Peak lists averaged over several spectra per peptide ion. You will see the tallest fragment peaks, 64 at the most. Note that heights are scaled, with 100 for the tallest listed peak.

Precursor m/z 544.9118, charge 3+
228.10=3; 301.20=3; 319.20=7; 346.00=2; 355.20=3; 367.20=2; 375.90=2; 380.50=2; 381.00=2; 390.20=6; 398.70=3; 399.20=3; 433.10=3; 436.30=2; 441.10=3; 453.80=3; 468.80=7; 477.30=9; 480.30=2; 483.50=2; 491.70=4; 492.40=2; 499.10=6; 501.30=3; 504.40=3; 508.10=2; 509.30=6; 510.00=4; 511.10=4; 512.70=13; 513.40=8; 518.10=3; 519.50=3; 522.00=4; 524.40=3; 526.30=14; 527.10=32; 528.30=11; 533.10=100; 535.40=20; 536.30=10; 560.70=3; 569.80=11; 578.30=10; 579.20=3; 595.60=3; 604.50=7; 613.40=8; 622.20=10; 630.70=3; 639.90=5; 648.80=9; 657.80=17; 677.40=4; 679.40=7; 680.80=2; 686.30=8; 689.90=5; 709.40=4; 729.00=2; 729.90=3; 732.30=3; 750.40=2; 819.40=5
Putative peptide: HVADGNDSSATTSAGSR
How sure: 99%
Mods: none
Chemical formula: C62H101N23O29
Theoretical neutral mass: 1631.7136 Da
Protein match: 3-hydroxy-3-methylglutaryl-coenzyme A reductase (hmg1, Q10283)
Location: 394-410
Residues whose order the peaks leave open: H1-G5, N6-D7, S16-R17
Marked peaks: 301.20 is y3-H2O | 319.20 is y3 | 390.20 is y4 | 398.70 is b8++ | 477.30 is y5 | 480.30 is b5 | 569.80 is b12-H2O++ | 578.30 is y6 | 579.20 is y6 M+1 | 622.20 is b13++ | 648.80 is b14-H2O++ | 657.80 is b14++ | 679.40 is y7 | 686.30 is b15++ | 709.40 is b7 | 750.40 is y8

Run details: Taxon: Schizosaccharomyces pombe. MS/MS fragmentation: CID. Fragments were measured at unit resolution, so match them within 0.5 m/z.